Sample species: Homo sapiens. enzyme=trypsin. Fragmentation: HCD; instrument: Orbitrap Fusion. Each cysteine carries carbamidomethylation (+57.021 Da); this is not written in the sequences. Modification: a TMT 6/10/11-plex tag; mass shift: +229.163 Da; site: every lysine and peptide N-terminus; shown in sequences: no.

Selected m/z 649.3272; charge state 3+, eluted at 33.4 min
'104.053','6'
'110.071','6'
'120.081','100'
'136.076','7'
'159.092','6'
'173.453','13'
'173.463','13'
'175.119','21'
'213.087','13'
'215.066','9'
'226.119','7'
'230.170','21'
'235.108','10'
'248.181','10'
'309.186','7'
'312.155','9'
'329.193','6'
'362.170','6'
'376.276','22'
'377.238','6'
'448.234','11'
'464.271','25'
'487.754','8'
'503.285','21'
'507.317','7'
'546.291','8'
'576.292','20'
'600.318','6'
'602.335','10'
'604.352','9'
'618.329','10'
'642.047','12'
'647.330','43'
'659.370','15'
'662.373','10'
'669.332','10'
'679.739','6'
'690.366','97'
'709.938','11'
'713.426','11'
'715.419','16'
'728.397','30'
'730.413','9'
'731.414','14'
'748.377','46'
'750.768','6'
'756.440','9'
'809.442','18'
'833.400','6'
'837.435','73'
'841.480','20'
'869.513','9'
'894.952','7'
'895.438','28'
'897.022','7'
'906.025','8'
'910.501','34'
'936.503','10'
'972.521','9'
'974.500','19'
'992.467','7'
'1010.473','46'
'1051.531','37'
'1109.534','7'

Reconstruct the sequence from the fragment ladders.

The precursor ion (m/z 649.3272, charge 3+) has a neutral mass of 1944.960 Da.

Starting from water plus a proton (19.018), the y series reads from the C-terminus:
y1 175.119: +156.101 = R
y3 448.234: +273.115 = perhaps C(+57.02) + L/I, or S + W (order unknown)
y4 576.292: +128.058 = Q
y5 647.330: +71.038 = A
y6 748.377: +101.047 = T
y7 895.438: +147.061 = F
y8 1010.473: +115.035 = D
y9 1109.534: +99.061 = V
Final y -> MH+: 836.43 = a stretch that the mass alone does not identify

Start at 1.007 (a proton) and follow the b series from the N-terminus:
b1 377.238: +376.231 = F with the terminal +229.16
b2 464.271: +87.033 = S
b4 690.366: +226.095 = perhaps E + P (order unknown)
b5 837.435: +147.069 = F
b6 936.503: +99.068 = V
b7 1051.531: +115.028 = D

These steps get as far as FS<gap 226.095>FVDFTAQ<gap 273.115>R, leaving the gaps open.

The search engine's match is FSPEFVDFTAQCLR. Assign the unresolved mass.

226.095 = PE (calculated 226.095)
273.115 = C(cam)L (calculated 273.115)
The peptide's calculated mass is 1944.961 Da.

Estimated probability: 99%
Fragment ions: imm. F 120.081, y1 175.119, whole tag 230.170, int. FVD 362.170, b1 377.238, y3 448.234, b2 464.271, y4 576.292, y5 647.330, a4 662.373, b4 690.366, y6 748.377, a5 809.442, b5 837.435, y7 895.438, b6 936.503, y8-H2O 992.467, y8 1010.473, b7 1051.531, y9 1109.534